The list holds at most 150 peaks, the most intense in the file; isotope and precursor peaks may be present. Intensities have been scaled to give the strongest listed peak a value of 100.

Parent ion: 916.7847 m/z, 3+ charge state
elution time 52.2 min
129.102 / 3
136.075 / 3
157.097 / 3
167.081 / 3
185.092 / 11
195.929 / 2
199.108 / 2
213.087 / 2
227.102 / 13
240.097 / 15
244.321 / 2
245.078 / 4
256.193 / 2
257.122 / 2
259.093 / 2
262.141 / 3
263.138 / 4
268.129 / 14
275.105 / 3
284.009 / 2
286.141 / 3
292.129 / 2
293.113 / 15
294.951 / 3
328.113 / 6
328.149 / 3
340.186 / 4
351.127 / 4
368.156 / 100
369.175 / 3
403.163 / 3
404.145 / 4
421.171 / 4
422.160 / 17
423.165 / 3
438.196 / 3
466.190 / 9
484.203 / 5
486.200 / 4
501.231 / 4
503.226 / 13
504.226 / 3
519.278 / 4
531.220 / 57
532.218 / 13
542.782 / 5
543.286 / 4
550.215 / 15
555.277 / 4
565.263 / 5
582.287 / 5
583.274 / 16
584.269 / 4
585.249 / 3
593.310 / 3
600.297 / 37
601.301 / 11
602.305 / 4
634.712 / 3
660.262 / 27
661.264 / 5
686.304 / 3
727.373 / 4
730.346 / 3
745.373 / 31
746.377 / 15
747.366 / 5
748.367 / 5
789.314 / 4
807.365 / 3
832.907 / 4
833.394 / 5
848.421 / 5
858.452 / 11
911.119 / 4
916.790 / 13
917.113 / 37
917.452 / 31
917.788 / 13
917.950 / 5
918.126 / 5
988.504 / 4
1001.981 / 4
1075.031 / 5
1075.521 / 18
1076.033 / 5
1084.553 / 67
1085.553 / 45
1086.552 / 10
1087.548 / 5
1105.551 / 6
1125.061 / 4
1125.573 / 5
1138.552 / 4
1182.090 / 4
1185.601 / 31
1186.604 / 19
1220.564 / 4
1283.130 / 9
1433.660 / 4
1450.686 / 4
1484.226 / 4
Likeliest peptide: PSTTNVFTSAVDQ(deam)TITPELPEEKDK
Match confidence: 0.99
Chemical formula: C119H190N28O46
Intensity explained: 46%
Bond coverage: 15 of 24
From protein: Odontogenic ameloblast-associated protein (ODAM, A1E959)
Protein positions: 248-272
Organism: Homo sapiens
Precursor neutral mass: 2747.332 Da
Residues whose order the peaks leave open: P1-S2, T4-N5, S9-V11, Q13-T14, P17-E18, P20-E21, E22-K23, D24-K25
Fragment ions: 129.102 y1-H2O, 157.097 a2, 167.081 b2-H2O, 185.092 b2, 199.108 int(TP), 227.102 int(PE), 245.078 int(DQ(deam)), 259.093 int(EE), 262.141 y2, 268.129 b3-H2O, 286.141 b3, 328.149 int(TPE), 340.186 int(PEL), 369.175 b4-H2O, 484.203 b5-NH3, 501.231 b5, 519.278 y4, 542.782 y9++, 543.286 y9++ M+1, 582.287 b6-H2O, 583.274 b6-NH3, 593.310 y10++, 600.297 b6, 601.301 b6 M+1, 602.305 b6 M+2, 727.373 y6-H2O, 730.346 b7-NH3, 745.373 y6, 746.377 y6 M+1, 747.366 b7, 848.421 b8, 858.452 y7, 911.119 precursor-NH3+++, 916.790 precursor+++, 1075.031 y19++, 1084.553 y9, 1085.553 y9 M+1, 1086.552 y9 M+2, 1087.548 y9 M+3, 1105.551 b11, 1185.601 y10, 1186.604 y10 M+1, 1220.564 b12, 1433.660 b14-NH3, 1450.686 b14

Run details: The origin of the sample is Homo sapiens. The proteins underwent trypsin digestion. How were the ions fragmented? By HCD.